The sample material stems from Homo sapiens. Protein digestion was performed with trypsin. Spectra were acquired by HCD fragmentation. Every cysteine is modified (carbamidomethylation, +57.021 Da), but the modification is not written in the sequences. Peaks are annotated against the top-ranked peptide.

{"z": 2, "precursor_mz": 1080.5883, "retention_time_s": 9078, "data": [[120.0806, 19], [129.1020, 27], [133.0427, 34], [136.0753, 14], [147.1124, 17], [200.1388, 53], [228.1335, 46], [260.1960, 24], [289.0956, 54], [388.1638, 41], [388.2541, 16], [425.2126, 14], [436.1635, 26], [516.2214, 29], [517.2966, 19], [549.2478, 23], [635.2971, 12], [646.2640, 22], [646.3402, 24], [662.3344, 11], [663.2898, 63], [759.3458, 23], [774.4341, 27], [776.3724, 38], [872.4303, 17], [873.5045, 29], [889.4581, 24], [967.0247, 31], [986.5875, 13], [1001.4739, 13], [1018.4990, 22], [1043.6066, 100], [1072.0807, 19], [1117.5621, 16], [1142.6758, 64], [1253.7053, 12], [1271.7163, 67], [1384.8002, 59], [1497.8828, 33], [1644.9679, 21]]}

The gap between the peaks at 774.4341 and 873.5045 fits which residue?
For a gap of 99.0704, the match is valine (V), with residue mass 99.0684.

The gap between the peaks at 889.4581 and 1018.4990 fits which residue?
Between the peaks lies a gap of 129.0409, matching glutamate (E), for which the residue mass is 129.0426.

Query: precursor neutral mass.
Take the m/z, subtract 1.00728, multiply what remains by 2, and you get 2159.162 Da.

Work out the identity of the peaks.
147.1124 y_1
260.1960 y_2
388.2541 y_3
517.2966 y_4
646.3402 y_5
774.4341 y_6
873.5045 y_7
986.5875 y_8
1043.6066 y_9
1142.6758 y_10
1271.7163 y_11
1384.8002 y_12
1497.8828 y_13
967.0247 y_16++
228.1335 b_2
388.1638 b_3
516.2214 b_4
663.2898 b_5
776.3724 b_6
889.4581 b_7
1018.4990 b_8
1117.5621 b_9
129.1020 y_1-H2O
1253.7053 y_11-H2O
646.2640 b_5-NH3
759.3458 b_6-NH3
872.4303 b_7-NH3
1001.4739 b_8-NH3
200.1388 a_2
635.2971 a_5
1072.0807 p-NH3++
289.0956 int(CQ)
436.1635 int(CQF)
549.2478 int(ICQF)
120.0806 Imm-F
133.0427 Imm-C(cam)

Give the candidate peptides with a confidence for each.
NICQFLLEVGIVKEEQLK 0.99

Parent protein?
Eukaryotic translation initiation factor 1b (EIF1B, O60739), residues 92 to 109.

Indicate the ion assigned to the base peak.
The signal at m/z 1043.6066 corresponds to y_9, namely the last 9 residues (GIVKEEQLK), charge 1+.

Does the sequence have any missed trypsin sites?
No cut occurred after K13, so the count is 1.